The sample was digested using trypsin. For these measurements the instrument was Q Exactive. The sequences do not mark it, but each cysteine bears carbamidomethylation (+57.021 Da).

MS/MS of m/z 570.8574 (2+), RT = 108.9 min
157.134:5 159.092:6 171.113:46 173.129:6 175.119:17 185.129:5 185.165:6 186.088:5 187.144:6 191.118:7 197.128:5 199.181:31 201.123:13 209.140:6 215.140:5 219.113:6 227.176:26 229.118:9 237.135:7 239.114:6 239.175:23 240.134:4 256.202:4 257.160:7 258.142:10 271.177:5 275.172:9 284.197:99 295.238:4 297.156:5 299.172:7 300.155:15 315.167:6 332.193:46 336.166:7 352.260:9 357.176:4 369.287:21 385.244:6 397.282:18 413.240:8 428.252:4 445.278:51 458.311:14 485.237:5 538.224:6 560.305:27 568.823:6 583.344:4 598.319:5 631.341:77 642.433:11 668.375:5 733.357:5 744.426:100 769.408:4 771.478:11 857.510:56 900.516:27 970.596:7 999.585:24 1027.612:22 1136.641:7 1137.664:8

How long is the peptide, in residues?
11 amino acid residues.

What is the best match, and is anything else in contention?
LGLLLADIGQK - 99%

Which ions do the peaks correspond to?
m/z 275.172: y2
m/z 332.193: y3
m/z 445.278: y4
m/z 560.305: y5
m/z 631.341: y6
m/z 744.426: y7
m/z 857.510: y8
m/z 970.596: y9
m/z 1027.612: y10
m/z 171.113: b2
m/z 284.197: b3
m/z 397.282: b4
m/z 257.160: y2-H2O
m/z 258.142: y2-NH3
m/z 315.167: y3-NH3
m/z 428.252: y4-NH3
m/z 256.202: a3
m/z 369.287: a4
m/z 157.134: internal LA-CO
m/z 185.129: internal LA
m/z 186.088: internal GQ
m/z 199.181: internal LL-CO
m/z 201.123: internal DI-CO
m/z 227.176: internal LL
m/z 229.118: internal DI
m/z 299.172: internal IGQ
m/z 300.155: internal LAD
m/z 357.176: internal ADIG
m/z 413.240: internal LLAD

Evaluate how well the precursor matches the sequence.
m/z calculated: 570.8530. Resulting error: +7.7 ppm.